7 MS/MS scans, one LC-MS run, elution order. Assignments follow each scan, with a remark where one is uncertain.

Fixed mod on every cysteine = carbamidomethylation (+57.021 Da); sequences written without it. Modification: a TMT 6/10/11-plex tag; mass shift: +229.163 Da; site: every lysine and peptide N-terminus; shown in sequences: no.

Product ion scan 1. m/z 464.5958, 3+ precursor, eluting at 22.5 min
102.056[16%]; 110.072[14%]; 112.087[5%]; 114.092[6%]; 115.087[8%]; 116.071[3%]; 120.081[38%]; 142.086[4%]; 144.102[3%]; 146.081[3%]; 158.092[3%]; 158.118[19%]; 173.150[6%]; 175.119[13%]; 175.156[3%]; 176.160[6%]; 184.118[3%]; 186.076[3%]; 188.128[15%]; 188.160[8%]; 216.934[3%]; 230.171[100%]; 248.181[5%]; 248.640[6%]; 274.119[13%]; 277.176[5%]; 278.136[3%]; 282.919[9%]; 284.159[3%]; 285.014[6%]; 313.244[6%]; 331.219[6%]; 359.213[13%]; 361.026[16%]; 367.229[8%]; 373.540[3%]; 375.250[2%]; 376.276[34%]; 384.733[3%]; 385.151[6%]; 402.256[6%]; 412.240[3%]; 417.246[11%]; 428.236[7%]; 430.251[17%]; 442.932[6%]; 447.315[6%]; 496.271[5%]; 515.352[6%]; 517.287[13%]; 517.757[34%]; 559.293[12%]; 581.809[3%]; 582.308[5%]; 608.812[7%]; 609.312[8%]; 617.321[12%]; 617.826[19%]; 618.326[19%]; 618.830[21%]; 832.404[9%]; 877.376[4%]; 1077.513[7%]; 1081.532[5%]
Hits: no peptide assigned

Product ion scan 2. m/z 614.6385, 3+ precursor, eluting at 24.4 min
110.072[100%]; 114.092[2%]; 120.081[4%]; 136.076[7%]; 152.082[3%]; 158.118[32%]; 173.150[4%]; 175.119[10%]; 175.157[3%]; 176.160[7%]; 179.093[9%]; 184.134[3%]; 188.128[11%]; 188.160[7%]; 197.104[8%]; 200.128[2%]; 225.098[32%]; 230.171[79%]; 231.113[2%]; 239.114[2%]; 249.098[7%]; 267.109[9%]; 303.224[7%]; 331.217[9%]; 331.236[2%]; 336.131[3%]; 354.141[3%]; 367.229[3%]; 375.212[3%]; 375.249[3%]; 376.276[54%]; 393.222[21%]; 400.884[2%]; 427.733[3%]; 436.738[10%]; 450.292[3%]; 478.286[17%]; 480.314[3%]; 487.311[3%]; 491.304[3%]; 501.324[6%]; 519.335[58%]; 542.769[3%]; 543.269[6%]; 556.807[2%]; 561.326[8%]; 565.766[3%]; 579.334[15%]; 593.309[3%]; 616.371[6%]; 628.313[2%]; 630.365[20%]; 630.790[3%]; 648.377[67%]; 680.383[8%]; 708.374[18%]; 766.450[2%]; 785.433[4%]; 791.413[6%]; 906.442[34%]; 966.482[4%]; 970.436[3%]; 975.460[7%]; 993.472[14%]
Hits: {"TFTEM(+15.99)DSHEE(+14.02)K": "90%"}
Residues whose order the peaks leave open: M5-D6
Ion assignments:
110.072[100%] "imm(H)"; 114.092[2%] "unknown"; 120.081[4%] "imm(F)"; 136.076[7%] "unknown"; 152.082[3%] "unknown"; 158.118[32%] "unknown"; 173.150[4%] "unknown"; 175.119[10%] "unknown"; 175.157[3%] "unknown"; 176.160[7%] "unknown"; 179.093[9%] "unknown"; 184.134[3%] "unknown"; 188.128[11%] "unknown"; 188.160[7%] "unknown"; 197.104[8%] "internal SH-CO"; 200.128[2%] "unknown"; 225.098[32%] "internal SH"; 230.171[79%] "tag ion"; 231.113[2%] "unknown"; 239.114[2%] "internal HE-CO"; 249.098[7%] "internal HE-H2O"; 267.109[9%] "internal HE"; 303.224[7%] "a1"; 331.217[9%] "b1"; 331.236[2%] "unknown"; 336.131[3%] "internal SHE-H2O"; 354.141[3%] "internal SHE"; 367.229[3%] "unknown"; 375.212[3%] "unknown"; 375.249[3%] "unknown"; 376.276[54%] "y1"; 393.222[21%] "y4++"; 400.884[2%] "unknown"; 427.733[3%] "y5-H2O++"; 436.738[10%] "y5++"; 450.292[3%] "a2"; 478.286[17%] "b2"; 480.314[3%] "unknown"; 487.311[3%] "unknown"; 491.304[3%] "unknown"; 501.324[6%] "y2-H2O"; 519.335[58%] "y2"; 542.769[3%] "unknown"; 543.269[6%] "unknown"; 556.807[2%] "unknown"; 561.326[8%] "b3-H2O"; 565.766[3%] "unknown"; 579.334[15%] "b3"; 593.309[3%] "p-CH4SO+++"; 616.371[6%] "unknown"; 628.313[2%] "unknown"; 630.365[20%] "y3-H2O"; 630.790[3%] "unknown"; 648.377[67%] "y3"; 680.383[8%] "a4"; 708.374[18%] "b4"; 766.450[2%] "unknown"; 785.433[4%] "y4"; 791.413[6%] "b5-CH4SO"; 906.442[34%] "b6-CH4SO"; 966.482[4%] "unknown"; 970.436[3%] "b6"; 975.460[7%] "unknown"; 993.472[14%] "b7-CH4SO"

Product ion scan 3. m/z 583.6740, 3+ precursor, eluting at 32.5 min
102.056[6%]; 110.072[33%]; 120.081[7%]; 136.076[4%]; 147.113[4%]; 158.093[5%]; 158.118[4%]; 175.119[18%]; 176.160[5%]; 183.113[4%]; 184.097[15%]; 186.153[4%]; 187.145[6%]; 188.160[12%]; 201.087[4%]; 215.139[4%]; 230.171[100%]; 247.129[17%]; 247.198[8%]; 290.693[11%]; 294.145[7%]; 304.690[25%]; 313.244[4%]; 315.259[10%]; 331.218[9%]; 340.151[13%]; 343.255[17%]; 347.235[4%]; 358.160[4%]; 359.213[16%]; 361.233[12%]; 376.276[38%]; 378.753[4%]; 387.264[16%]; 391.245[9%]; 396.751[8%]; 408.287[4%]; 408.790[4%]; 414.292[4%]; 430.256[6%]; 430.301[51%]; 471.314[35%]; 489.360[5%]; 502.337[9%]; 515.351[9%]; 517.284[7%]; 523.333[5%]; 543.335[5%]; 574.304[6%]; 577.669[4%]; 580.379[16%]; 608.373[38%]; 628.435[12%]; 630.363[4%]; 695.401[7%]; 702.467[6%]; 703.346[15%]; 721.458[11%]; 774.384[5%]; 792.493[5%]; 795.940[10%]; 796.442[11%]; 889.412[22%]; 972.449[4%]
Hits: {"EASGEADTLLRK selected as M+1": "99%"}
Residues whose order the peaks leave open: A2-S3, T8-R11
Ion assignments:
102.056[6%] "imm(E)"; 110.072[33%] "unknown"; 120.081[7%] "unknown"; 136.076[4%] "unknown"; 147.113[4%] "unknown"; 158.093[5%] "unknown"; 158.118[4%] "unknown"; 175.119[18%] "unknown"; 176.160[5%] "unknown"; 183.113[4%] "unknown"; 184.097[15%] "unknown"; 186.153[4%] "unknown"; 187.145[6%] "unknown"; 188.160[12%] "unknown"; 201.087[4%] "unknown"; 215.139[4%] "unknown"; 230.171[100%] "tag ion"; 247.129[17%] "unknown"; 247.198[8%] "unknown"; 290.693[11%] "unknown"; 294.145[7%] "unknown"; 304.690[25%] "unknown"; 313.244[4%] "unknown"; 315.259[10%] "unknown"; 331.218[9%] "a1"; 340.151[13%] "unknown"; 343.255[17%] "unknown"; 347.235[4%] "unknown"; 358.160[4%] "unknown"; 359.213[16%] "b1"; 361.233[12%] "unknown"; 376.276[38%] "y1"; 378.753[4%] "unknown"; 387.264[16%] "unknown"; 391.245[9%] "unknown"; 396.751[8%] "unknown"; 408.287[4%] "unknown"; 408.790[4%] "unknown"; 414.292[4%] "unknown"; 430.256[6%] "unknown"; 430.301[51%] "y5++"; 471.314[35%] "unknown"; 489.360[5%] "unknown"; 502.337[9%] "unknown"; 515.351[9%] "y2-NH3"; 517.284[7%] "b3"; 523.333[5%] "y7++"; 543.335[5%] "unknown"; 574.304[6%] "b4"; 577.669[4%] "unknown"; 580.379[16%] "unknown"; 608.373[38%] "unknown"; 628.435[12%] "y3-NH3"; 630.363[4%] "unknown"; 695.401[7%] "y11++"; 702.467[6%] "unknown"; 703.346[15%] "b5"; 721.458[11%] "unknown"; 774.384[5%] "b6"; 792.493[5%] "unknown"; 795.940[10%] "unknown"; 796.442[11%] "unknown"; 889.412[22%] "b7"; 972.449[4%] "b8-H2O"

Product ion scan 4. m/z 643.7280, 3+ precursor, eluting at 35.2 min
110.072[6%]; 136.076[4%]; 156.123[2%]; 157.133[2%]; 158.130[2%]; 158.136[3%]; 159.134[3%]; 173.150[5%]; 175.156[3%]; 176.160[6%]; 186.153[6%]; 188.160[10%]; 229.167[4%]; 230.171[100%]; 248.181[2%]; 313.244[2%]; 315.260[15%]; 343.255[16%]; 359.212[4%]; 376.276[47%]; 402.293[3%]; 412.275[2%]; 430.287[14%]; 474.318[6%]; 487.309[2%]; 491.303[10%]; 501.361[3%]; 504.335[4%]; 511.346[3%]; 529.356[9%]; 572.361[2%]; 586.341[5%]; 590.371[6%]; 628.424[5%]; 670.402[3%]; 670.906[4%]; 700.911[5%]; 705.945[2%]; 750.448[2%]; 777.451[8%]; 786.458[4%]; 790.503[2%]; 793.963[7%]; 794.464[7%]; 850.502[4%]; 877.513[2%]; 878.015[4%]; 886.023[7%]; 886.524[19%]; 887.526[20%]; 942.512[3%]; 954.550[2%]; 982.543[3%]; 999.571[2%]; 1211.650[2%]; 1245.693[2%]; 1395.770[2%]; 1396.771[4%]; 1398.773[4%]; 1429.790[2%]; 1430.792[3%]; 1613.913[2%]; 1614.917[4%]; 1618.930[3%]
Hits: {"LSVVD(-18.01)QEKVDK": "75%", "LSVVDQE(-18.01)KVDK": "15%"}
These differ only in where the modification sits.
Ion assignments (top candidate):
110.072[6%] "unknown"; 136.076[4%] "unknown"; 156.123[2%] "unknown"; 157.133[2%] "unknown"; 158.130[2%] "unknown"; 158.136[3%] "unknown"; 159.134[3%] "unknown"; 173.150[5%] "unknown"; 175.156[3%] "unknown"; 176.160[6%] "unknown"; 186.153[6%] "unknown"; 188.160[10%] "unknown"; 229.167[4%] "unknown"; 230.171[100%] "tag ion"; 248.181[2%] "unknown"; 313.244[2%] "unknown"; 315.260[15%] "a1"; 343.255[16%] "b1"; 359.212[4%] "unknown"; 376.276[47%] "y1"; 402.293[3%] "a2"; 412.275[2%] "b2-H2O"; 430.287[14%] "b2"; 474.318[6%] "y4++"; 487.309[2%] "unknown"; 491.303[10%] "y2"; 501.361[3%] "a3"; 504.335[4%] "unknown"; 511.346[3%] "b3-H2O"; 529.356[9%] "b3"; 572.361[2%] "y3-H2O"; 586.341[5%] "unknown"; 590.371[6%] "y3"; 628.424[5%] "b4"; 670.402[3%] "b8++"; 670.906[4%] "b8++ isotope"; 700.911[5%] "y8++"; 705.945[2%] "unknown"; 750.448[2%] "y9++"; 777.451[8%] "b10++"; 786.458[4%] "unknown"; 790.503[2%] "unknown"; 793.963[7%] "y10++"; 794.464[7%] "y10++ isotope"; 850.502[4%] "unknown"; 877.513[2%] "unknown"; 878.015[4%] "unknown"; 886.023[7%] "unknown"; 886.524[19%] "unknown"; 887.526[20%] "unknown"; 942.512[3%] "unknown"; 954.550[2%] "a7"; 982.543[3%] "b7"; 999.571[2%] "unknown"; 1211.650[2%] "unknown"; 1245.693[2%] "unknown"; 1395.770[2%] "unknown"; 1396.771[4%] "unknown"; 1398.773[4%] "unknown"; 1429.790[2%] "unknown"; 1430.792[3%] "unknown"; 1613.913[2%] "unknown"; 1614.917[4%] "unknown"; 1618.930[3%] "unknown"

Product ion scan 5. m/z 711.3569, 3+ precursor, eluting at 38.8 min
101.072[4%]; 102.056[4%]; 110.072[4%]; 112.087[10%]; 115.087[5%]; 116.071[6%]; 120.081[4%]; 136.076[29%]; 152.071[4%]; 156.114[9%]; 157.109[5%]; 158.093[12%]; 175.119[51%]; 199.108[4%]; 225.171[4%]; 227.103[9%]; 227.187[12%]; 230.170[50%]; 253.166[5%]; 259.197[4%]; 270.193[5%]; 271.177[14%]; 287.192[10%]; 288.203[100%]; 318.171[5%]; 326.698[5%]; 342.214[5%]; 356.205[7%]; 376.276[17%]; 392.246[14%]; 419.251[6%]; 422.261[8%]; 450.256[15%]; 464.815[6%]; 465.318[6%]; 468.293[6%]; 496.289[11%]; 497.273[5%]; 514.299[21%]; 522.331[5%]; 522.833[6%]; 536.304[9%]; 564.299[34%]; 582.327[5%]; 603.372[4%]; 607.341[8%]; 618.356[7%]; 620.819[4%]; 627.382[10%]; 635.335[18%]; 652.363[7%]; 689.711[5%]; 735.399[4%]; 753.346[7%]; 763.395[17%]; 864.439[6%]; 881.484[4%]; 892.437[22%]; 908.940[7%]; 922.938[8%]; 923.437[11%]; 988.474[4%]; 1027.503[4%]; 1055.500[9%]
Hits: unidentified

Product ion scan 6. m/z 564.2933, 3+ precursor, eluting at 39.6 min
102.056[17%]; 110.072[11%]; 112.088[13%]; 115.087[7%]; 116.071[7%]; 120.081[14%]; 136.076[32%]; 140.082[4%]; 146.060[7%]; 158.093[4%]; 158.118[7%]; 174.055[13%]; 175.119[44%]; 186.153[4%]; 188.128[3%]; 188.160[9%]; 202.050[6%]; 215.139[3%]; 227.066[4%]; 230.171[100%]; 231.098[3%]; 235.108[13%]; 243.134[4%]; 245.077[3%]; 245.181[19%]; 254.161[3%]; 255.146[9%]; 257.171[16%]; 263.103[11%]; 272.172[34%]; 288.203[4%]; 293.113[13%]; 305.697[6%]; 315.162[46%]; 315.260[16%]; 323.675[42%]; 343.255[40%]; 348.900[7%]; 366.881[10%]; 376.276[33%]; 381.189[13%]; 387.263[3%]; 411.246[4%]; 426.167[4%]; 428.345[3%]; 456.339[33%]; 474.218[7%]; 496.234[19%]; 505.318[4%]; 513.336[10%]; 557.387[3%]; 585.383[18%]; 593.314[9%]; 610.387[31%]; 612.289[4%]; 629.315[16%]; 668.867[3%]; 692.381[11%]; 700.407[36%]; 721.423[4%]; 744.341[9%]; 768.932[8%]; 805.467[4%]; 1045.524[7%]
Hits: {"LIEDTEDW(+31.99)RPR": "90%"}
Residues whose order the peaks leave open: T5-E6, W8-R9
Ion assignments:
102.056[17%] "imm(E)"; 110.072[11%] "unknown"; 112.088[13%] "imm(R-NH3)"; 115.087[7%] "unknown"; 116.071[7%] "unknown"; 120.081[14%] "unknown"; 136.076[32%] "unknown"; 140.082[4%] "unknown"; 146.060[7%] "unknown"; 158.093[4%] "y1-NH3"; 158.118[7%] "unknown"; 174.055[13%] "unknown"; 175.119[44%] "y1"; 186.153[4%] "unknown"; 188.128[3%] "unknown"; 188.160[9%] "unknown"; 202.050[6%] "unknown"; 215.139[3%] "internal IE-CO"; 227.066[4%] "internal ED-H2O"; 230.171[100%] "tag ion"; 231.098[3%] "internal TE"; 235.108[13%] "unknown"; 243.134[4%] "internal IE"; 245.077[3%] "internal ED"; 245.181[19%] "unknown"; 254.161[3%] "y2-H2O"; 255.146[9%] "y2-NH3"; 257.171[16%] "unknown"; 263.103[11%] "unknown"; 272.172[34%] "y2"; 288.203[4%] "unknown"; 293.113[13%] "unknown"; 305.697[6%] "unknown"; 315.162[46%] "y4-NH3++"; 315.260[16%] "a1"; 323.675[42%] "y4++"; 343.255[40%] "b1"; 348.900[7%] "unknown"; 366.881[10%] "unknown"; 376.276[33%] "unknown"; 381.189[13%] "y5++"; 387.263[3%] "unknown"; 411.246[4%] "y3-NH3"; 426.167[4%] "unknown"; 428.345[3%] "a2"; 456.339[33%] "b2"; 474.218[7%] "unknown"; 496.234[19%] "y7++"; 505.318[4%] "unknown"; 513.336[10%] "unknown"; 557.387[3%] "a3"; 585.383[18%] "b3"; 593.314[9%] "unknown"; 610.387[31%] "unknown"; 612.289[4%] "unknown"; 629.315[16%] "y4-NH3"; 668.867[3%] "unknown"; 692.381[11%] "unknown"; 700.407[36%] "b4"; 721.423[4%] "unknown"; 744.341[9%] "y5-NH3"; 768.932[8%] "unknown"; 805.467[4%] "unknown"; 1045.524[7%] "b7"

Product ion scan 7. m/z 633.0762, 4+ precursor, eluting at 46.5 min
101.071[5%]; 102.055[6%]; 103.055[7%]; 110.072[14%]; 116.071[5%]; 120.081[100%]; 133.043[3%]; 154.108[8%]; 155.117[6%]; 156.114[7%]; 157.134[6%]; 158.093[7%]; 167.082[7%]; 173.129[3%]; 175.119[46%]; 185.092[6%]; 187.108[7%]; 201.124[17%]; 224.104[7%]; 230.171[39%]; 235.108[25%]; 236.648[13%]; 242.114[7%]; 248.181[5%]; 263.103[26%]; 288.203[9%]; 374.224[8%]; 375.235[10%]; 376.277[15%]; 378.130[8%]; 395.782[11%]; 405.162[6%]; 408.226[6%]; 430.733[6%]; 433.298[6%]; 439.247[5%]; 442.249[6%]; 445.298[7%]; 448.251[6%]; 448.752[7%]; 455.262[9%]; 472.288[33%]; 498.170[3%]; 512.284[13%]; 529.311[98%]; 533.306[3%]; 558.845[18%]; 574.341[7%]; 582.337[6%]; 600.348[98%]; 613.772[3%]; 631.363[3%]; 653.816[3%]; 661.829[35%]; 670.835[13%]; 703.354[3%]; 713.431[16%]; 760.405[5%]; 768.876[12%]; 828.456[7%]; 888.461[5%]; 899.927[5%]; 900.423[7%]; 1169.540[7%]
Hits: {"REH(+15.99)INLGCDVDFDIAGPSIR": "70%"}
Ion assignments:
101.071[5%] "unknown"; 102.055[6%] "imm(E)"; 103.055[7%] "unknown"; 110.072[14%] "imm(H)"; 116.071[5%] "unknown"; 120.081[100%] "imm(F)"; 133.043[3%] "imm(C(cam))"; 154.108[8%] "unknown"; 155.117[6%] "unknown"; 156.114[7%] "unknown"; 157.134[6%] "unknown"; 158.093[7%] "y1-NH3"; 167.082[7%] "internal PS-H2O"; 173.129[3%] "internal SI-CO"; 175.119[46%] "y1"; 185.092[6%] "internal PS"; 187.108[7%] "unknown"; 201.124[17%] "internal SI"; 224.104[7%] "internal GPS-H2O"; 230.171[39%] "tag ion"; 235.108[25%] "internal DF-CO"; 236.648[13%] "y4++"; 242.114[7%] "internal GPS"; 248.181[5%] "unknown"; 263.103[26%] "internal DF"; 288.203[9%] "y2"; 374.224[8%] "unknown"; 375.235[10%] "y3"; 376.277[15%] "unknown"; 378.130[8%] "internal DFD"; 395.782[11%] "unknown"; 405.162[6%] "unknown"; 408.226[6%] "unknown"; 430.733[6%] "unknown"; 433.298[6%] "unknown"; 439.247[5%] "b5-H2O++"; 442.249[6%] "unknown"; 445.298[7%] "unknown"; 448.251[6%] "b5++"; 448.752[7%] "unknown"; 455.262[9%] "y4-NH3"; 472.288[33%] "y4"; 498.170[3%] "unknown"; 512.284[13%] "y5-NH3"; 529.311[98%] "y5"; 533.306[3%] "b7++"; 558.845[18%] "unknown"; 574.341[7%] "unknown"; 582.337[6%] "y6-H2O"; 600.348[98%] "y6"; 613.772[3%] "unknown"; 631.363[3%] "unknown"; 653.816[3%] "unknown"; 661.829[35%] "b9-H2O++"; 670.835[13%] "b9++"; 703.354[3%] "unknown"; 713.431[16%] "y7"; 760.405[5%] "unknown"; 768.876[12%] "b11-H2O++"; 828.456[7%] "y8"; 888.461[5%] "unknown"; 899.927[5%] "b13-H2O++"; 900.423[7%] "b13-NH3++"; 1169.540[7%] "unknown"

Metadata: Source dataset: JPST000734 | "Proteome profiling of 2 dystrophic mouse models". Sample origin: Mus musculus. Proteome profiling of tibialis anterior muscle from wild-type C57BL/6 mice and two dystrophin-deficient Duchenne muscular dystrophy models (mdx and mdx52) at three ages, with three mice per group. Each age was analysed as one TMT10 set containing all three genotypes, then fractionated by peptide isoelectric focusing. Recorded for this sample: strain: C57BL/6 background; material: tibialis anterior muscle; health: mixed: healthy and Duchenne muscular dystrophy models; time: 80 weeks of age; multiplexed genotypes: wild type, mdx, mdx52 (3 mice each); fraction: IEF fraction 59. Protease for the digest: trypsin. Note that the data were acquired on Q Exactive with HCD fragmentation.